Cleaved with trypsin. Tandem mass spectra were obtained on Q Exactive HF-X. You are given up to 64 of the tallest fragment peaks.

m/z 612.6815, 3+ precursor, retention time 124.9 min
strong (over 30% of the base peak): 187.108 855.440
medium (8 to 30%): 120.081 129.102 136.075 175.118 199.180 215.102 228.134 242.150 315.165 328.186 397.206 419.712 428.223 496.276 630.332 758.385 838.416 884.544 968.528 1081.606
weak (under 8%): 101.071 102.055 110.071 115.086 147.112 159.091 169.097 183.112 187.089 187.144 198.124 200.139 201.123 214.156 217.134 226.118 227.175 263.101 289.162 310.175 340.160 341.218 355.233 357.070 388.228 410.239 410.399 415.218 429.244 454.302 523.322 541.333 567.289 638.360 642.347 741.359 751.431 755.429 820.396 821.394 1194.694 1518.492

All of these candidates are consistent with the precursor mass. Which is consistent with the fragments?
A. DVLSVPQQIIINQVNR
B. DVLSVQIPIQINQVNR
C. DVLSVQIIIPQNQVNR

C (DVLSVQIIIPQNQVNR).

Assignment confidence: high
Interpreted peaks: y7+ 855.440; a2+ 187.108; internal VQ 228.134; y7++ 428.223; b2+ 215.102; y5+ 630.332; y8+ 968.528; internal II-CO 199.180; internal SVQ 315.165; b4-H2O+ 397.206; y7-NH3+ 838.416; y7-NH3++ 419.712; b5-H2O+ 496.276; y6+ 758.385; b3+ 328.186; y1+ 175.118; y9+ 1081.606; internal QI 242.150; internal PQ 226.118; b7+ 755.429; b4+ 415.218; y6-NH3+ 741.359; internal QI-CO 214.156; imm Q 101.071; internal LS 201.123; internal QII 355.233; b6+ 642.347; internal II 227.175; internal PQNQV 567.289; internal VQ-CO 200.139; internal VQI 341.218; y2+ 289.162; y10+ 1194.694; internal PQN 340.160; internal LS-H2O 183.112; y3+ 388.228; internal VQII 454.302; internal PQ-CO 198.124; b3-H2O+ 310.175